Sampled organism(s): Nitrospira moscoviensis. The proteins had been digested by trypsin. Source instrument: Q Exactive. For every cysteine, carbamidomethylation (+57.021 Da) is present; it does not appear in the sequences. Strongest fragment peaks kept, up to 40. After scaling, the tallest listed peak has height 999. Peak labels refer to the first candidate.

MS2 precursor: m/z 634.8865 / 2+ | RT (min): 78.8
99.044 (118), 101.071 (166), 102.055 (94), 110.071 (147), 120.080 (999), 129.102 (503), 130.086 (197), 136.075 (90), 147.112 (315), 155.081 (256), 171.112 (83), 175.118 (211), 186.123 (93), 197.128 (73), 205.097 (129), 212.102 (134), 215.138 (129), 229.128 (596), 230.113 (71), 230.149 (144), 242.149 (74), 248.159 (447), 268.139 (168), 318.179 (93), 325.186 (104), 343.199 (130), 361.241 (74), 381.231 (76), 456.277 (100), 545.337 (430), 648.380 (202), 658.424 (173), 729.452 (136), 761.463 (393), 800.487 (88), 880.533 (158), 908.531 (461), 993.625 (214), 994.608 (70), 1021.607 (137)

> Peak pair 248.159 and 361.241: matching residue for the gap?
The distance between the peaks is 113.082, which fits the residue mass of leucine or isoleucine (L/I), 113.084.

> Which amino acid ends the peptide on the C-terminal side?
Residue: lysine (K).

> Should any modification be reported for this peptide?
Yes. On the peptide: cyclisation to pyroglutamate on the N-terminus.

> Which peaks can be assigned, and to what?
* 120.08 = Imm-F
* 129.10 = y1-H2O
* 908.53 = b8
* 248.16 = y2
* 761.46 = b7
* 147.11 = y1
* 993.63 = a9
* 648.38 = b6
* 130.09 = y1-NH3
* 268.14 = b2
* 101.07 = Imm-Q
* 880.53 = a8
* 230.15 = y2-H2O
* 1021.61 = b9
* 215.14 = IT internal
* 171.11 = VA internal
* 381.23 = b7 2+
* 361.24 = y3
* 197.13 = PV internal

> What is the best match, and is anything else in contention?
[Gln->pyro-Glu]-QRIPVALFITK 99%